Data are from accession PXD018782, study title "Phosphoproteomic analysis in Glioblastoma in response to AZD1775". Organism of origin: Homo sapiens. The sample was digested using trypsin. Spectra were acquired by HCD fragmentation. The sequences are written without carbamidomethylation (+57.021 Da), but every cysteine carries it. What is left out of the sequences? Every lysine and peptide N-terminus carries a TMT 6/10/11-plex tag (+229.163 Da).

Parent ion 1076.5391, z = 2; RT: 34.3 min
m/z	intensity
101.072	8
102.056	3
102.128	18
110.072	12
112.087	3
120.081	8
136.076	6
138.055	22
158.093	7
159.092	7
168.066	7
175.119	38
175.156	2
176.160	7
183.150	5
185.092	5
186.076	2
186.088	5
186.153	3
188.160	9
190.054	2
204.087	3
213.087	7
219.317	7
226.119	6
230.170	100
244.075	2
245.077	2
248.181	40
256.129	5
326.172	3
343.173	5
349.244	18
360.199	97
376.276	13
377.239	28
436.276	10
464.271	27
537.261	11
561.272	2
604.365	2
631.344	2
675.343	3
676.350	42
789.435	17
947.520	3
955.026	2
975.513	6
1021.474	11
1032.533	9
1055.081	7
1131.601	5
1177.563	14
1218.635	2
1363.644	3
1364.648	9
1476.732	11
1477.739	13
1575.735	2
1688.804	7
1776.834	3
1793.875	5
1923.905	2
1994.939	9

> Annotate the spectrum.
175.12: y1; 360.20: y3; 675.34: y6; 1021.47: y9; 1177.56: y11; 1363.64: y12; 1476.73: y13; 1688.80: y15; 377.24: b1; 464.27: b2; 676.35: b4; 789.44: b5; 975.51: b6; 1032.53: b7; 1131.60: b8; 1218.64: b9; 1477.74: b11; 158.09: y1-17; 343.17: y3-17; 349.24: a1; 436.28: a2; 947.52: a6; 185.09: SP internal; 186.09: GQ internal; 213.09: PD internal; 326.17: PDL internal; 101.07: imm. Q; 112.09: imm. R-17; 120.08: imm. F; 159.09: imm. W; 230.17: intact tag

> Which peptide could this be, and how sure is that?
- FSPDLWGVSVCTVDGQR (prob. 0.99)

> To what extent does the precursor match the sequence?
Computed m/z 1076.5384, giving +0.7 ppm error.

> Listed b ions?
b1, b2, b4, b5, b6, b7, b8, b9 and b11.